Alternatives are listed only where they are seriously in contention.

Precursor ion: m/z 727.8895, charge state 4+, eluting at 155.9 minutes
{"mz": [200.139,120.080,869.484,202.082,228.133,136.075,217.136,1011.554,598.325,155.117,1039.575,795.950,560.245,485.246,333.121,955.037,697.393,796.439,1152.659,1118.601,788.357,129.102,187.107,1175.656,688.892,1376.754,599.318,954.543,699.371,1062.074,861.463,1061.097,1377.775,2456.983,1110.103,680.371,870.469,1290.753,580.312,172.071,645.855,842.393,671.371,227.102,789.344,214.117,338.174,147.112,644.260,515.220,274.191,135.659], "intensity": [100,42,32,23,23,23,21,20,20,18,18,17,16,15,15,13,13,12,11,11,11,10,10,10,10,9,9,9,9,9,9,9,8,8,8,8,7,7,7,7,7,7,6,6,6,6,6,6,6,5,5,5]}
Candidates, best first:
  (+57.02)-GISNMLDVNGLFTLSHITQLVLSHNK	0.70
Measured neutral mass: 2907.529 Da
Interpreted peaks: y1 147.11, y4 485.25, y5 598.33, y6 697.39, y9 1039.58, y10 1152.66, y12 1376.75, y12^2+ 688.89, y14^2+ 795.95, y15^2+ 869.48, y17^2+ 954.54, y18^2+ 1011.55, y19^2+ 1061.10, y20^2+ 1118.60, y25^4+ 699.37, b2 228.13, b5 560.25, b7 788.36, y1-H2O 129.10, y5-H2O 580.31, y6-NH3 680.37, y20-NH3^2+ 1110.10, a2 200.14, internal-NG 172.07, internal-SN 202.08, internal-VN 214.12, internal-SNM 333.12, imm. F 120.08, y17^2+ iso1 955.04

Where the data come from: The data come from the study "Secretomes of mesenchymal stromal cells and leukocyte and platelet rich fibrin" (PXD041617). Derived from Homo sapiens. The sample: material: L-PRF conditioned medium; extract: conditioned medium, 3 kDa ultrafiltration. Protein digestion was performed with trypsin. Tandem mass spectra were obtained on LTQ Orbitrap Elite by means of HCD fragmentation.